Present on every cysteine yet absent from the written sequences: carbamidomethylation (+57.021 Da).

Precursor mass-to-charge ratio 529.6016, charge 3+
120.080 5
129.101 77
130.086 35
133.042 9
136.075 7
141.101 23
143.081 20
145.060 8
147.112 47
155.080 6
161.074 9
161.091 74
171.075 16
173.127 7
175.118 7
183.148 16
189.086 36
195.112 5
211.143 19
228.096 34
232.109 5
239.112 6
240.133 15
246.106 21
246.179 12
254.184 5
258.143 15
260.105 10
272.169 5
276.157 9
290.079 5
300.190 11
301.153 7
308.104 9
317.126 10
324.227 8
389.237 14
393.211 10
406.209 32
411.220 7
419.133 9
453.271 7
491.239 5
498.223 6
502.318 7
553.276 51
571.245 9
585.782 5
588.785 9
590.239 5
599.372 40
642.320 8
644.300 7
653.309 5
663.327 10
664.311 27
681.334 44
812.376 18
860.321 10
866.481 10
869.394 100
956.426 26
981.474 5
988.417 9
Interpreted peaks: 120.080 is F immonium | 129.101 is y1-H2O | 130.086 is y1-NH3 | 147.112 is y1 | 258.143 is y2-H2O | 276.157 is y2 | 389.237 is y3 | 681.334 is y10^2
Proposed sequence: KPLERVFQFLEK and an iron(III) ion in place of three protons (+52.911 Da), position not fixed by the fragments
Confidence: weak, 40%

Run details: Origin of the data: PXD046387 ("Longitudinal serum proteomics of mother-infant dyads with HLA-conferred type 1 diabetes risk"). Sample source (organism): Homo sapiens. Recorded for this sample: material: cord blood serum; clinical group: HLA-conferred type 1 diabetes risk; time: birth. Proteolysis: trypsin. Tandem mass spectra were obtained on Q Exactive HF by means of HCD fragmentation.